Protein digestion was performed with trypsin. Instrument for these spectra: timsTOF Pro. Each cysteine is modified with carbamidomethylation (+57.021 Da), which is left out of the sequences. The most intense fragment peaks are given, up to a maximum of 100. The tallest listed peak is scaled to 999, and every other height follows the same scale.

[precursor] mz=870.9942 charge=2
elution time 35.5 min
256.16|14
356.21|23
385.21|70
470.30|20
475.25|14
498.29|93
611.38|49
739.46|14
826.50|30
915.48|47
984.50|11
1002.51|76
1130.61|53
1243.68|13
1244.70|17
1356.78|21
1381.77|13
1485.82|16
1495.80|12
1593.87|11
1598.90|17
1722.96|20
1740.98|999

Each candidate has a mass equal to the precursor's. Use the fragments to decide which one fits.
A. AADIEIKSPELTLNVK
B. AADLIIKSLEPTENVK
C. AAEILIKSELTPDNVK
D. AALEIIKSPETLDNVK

Choose D, AALEIIKSPETLDNVK.

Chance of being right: 99%
Annotation: p at 1740.98, b5 at 498.29, y9 at 1002.51, b4 at 385.21, y10 at 1130.61, b6 at 611.38, y8 at 915.48, b8 at 826.50, y12 at 1356.78, a5 at 470.30, y14 at 1598.90, y13 at 1485.82, b7 at 739.46, b3 at 256.16, y4 at 475.25, y11 at 1243.68, b13 at 1381.77, b14 at 1495.80, y9-18 at 984.50